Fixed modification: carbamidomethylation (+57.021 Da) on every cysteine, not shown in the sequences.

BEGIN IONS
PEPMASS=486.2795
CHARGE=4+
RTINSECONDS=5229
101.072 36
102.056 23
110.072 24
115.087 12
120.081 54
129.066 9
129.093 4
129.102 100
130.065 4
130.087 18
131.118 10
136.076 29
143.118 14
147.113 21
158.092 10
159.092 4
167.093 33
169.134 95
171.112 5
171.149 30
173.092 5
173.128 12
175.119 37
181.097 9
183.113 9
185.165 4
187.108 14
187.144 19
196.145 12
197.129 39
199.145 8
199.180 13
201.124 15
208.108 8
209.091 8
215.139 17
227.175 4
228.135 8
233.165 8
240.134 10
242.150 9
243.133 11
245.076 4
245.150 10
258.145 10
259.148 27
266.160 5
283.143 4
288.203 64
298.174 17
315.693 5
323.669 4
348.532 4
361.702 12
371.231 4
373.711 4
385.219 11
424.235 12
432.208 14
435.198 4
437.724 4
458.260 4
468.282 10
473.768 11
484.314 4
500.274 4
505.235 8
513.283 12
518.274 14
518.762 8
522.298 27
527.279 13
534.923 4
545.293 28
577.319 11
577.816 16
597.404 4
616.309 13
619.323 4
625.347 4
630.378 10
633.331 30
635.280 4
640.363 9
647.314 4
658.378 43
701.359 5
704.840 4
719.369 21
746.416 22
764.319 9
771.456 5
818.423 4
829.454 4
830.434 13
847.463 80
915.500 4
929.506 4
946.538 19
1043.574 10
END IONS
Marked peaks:
147.113 → y1
633.331 → y5
746.416 → y6
373.711 → y6^2+
847.463 → y7
424.235 → y7^2+
946.538 → y8
473.768 → y8^2+
1043.574 → y9
522.298 → y9^2+
348.532 → y9^3+
432.208 → b4
545.293 → b5
658.378 → b6
771.456 → b7
129.102 → y1-H2O
130.087 → y1-NH3
258.145 → y2-H2O
616.309 → y5-NH3
829.454 → y7-H2O
830.434 → y7-NH3
929.506 → y8-NH3
513.283 → y9-H2O^2+
577.319 → y10-H2O^2+
577.816 → y10-NH3^2+
527.279 → b5-H2O
640.363 → b6-H2O
630.378 → a6
298.174 → int(PVT)
371.231 → int(KEL)
458.260 → int(SKEL)
484.314 → int(KELL)
101.072 → imm. Q
102.056 → imm. E
Rank 1: SSKELLLQPVTISRNEK, near certain
Formula: C84H148N24O28
Matched intensity: 42%
Bonds covered: 10 of 16
From protein: Actin-related protein 2/3 complex subunit 4 (ARPC4, P59998)
Residues: 42-58
Residues whose order the peaks leave open: S1-E4, S13-E16

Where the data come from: The specimen is from Homo sapiens. Sample conditions: material: peripheral blood mononuclear cells; treatment: inflammatory stimulation; extract: cytoplasmic protein fraction; method: Q Exactive, shotgun LC-MS/MS. Digestion of the proteins employed trypsin. Fragmentation used: HCD.